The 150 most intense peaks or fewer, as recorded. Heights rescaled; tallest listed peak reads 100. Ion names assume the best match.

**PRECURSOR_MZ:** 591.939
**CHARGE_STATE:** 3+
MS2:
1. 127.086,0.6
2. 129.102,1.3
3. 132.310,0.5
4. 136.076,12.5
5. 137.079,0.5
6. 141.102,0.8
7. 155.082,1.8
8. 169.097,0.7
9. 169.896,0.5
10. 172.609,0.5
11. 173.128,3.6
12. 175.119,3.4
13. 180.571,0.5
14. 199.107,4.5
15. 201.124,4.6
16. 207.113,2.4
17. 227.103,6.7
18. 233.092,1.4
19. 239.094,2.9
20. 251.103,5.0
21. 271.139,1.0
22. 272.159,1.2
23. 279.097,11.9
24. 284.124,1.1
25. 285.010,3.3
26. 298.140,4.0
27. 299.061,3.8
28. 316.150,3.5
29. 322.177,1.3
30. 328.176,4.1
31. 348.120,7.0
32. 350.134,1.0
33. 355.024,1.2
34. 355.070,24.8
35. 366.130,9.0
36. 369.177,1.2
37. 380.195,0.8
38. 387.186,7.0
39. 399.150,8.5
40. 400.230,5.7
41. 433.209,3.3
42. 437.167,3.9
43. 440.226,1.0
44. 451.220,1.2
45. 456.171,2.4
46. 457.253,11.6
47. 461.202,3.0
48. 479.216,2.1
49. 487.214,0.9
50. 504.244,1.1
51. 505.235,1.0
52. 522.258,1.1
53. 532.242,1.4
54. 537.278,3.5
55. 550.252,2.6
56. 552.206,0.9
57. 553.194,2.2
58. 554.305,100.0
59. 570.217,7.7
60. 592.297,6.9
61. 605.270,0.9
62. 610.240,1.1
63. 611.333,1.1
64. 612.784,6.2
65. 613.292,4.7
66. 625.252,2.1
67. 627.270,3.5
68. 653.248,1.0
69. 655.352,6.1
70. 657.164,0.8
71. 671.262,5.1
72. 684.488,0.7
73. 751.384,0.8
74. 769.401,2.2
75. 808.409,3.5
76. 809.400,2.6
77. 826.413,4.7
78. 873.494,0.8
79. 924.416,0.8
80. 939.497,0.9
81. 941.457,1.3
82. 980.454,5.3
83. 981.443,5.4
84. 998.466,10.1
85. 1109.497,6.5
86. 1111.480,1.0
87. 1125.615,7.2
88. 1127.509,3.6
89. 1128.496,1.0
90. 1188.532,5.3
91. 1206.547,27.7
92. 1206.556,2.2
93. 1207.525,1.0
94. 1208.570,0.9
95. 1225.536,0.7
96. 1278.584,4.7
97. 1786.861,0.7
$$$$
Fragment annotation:
175.119,y1
400.230,y3
457.253,y4
554.305,y5
655.352,y6
328.176,y6²⁺
769.401,y7
826.413,y8
998.466,y10
1127.509,y11
612.784,y12²⁺
279.097,b2
366.130,b3
479.216,b4
550.252,b5
440.226,y4-NH3
537.278,y5-NH3
751.384,y7-H2O
808.409,y8-H2O
924.416,y9-NH3
980.454,y10-H2O
981.443,y10-NH3
1109.497,y11-H2O
1206.547,y12-H2O
1207.525,y12-NH3
348.120,b3-H2O
461.202,b4-H2O
532.242,b5-H2O
251.103,a2
451.220,a4
522.258,a5
127.086,internal-PG-CO
141.102,internal-AP-CO
155.082,internal-PG
169.097,internal-AP
173.128,internal-SL-CO
199.107,internal-TP
201.124,internal-SL
227.103,internal-PE
272.159,internal-SLA
284.124,internal-PEG
298.140,internal-APE
316.150,internal-DSL
380.195,internal-PGPQ
387.186,internal-DSLA
399.150,internal-PEGD
456.171,internal-PEGDG
570.217,internal-PEGDGN
136.076,imm. Y
137.079,imm. Y+i
Rank 1: YDSLAPEGDGNTPGPQR
Est. probability: 99%
Modified residues: none; Intensity explained: 74%; Observed mass: 1772.795 Da; Residues whose order the peaks leave open: Y1-D2, G8-D9, P15-Q16

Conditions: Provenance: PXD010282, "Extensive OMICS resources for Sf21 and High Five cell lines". The study's record names Spodoptera frugiperda and Trichoplusia ni. The sample: strain: High Five; material: cells; extract: tryptic peptides, high pH reversed-phase prefractionated; method: MaxQuant Andromeda peak list, HCD FTMS. Digestion enzyme: trypsin. Multiply charged fragments may be listed at their singly charged m/z, since the data were charge-deconvoluted.